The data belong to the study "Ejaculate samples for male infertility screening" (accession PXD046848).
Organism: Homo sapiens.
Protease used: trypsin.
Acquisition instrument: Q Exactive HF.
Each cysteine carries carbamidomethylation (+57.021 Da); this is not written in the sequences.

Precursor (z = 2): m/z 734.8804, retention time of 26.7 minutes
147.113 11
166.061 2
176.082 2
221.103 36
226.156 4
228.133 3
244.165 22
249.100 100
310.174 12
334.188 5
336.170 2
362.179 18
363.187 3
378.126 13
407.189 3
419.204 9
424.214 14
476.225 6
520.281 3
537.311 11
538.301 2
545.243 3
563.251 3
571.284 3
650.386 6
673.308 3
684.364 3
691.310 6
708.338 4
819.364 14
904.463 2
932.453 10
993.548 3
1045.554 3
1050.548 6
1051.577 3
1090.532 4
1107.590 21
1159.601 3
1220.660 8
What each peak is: 147.113 = y1; 310.174 = y2; 424.214 = y3; 537.311 = y4; 650.386 = y5; 993.548 = y8; 1050.548 = y9; 1107.590 = y10; 1220.660 = y11; 249.100 = b2; 362.179 = b3; 419.204 = b4; 476.225 = b5; 563.251 = b6; 691.310 = b7; 819.364 = b8; 932.453 = b9; 1045.554 = b10; 1159.601 = b11; 407.189 = y3-NH3; 520.281 = y4-NH3; 1090.532 = y10-NH3; 545.243 = b6-H2O; 673.308 = b7-H2O; 571.284 = b11-H2O^2+; 221.103 = a2; 334.188 = a3; 904.463 = a9; 228.133 = internal-LN
Peptide matches:
#1 [Gln->pyro-Glu]-QHLGGSQQLLNYK: very strong, 99%
Modified residues: cyclisation to pyroglutamate on the N-terminus; Molecular formula: C65H101N19O20; Mass error: -0.5 ppm; Share of listed intensity explained: 84%; Backbone bonds with an ion: 11 of 12; Measured neutral mass: 1467.746 Da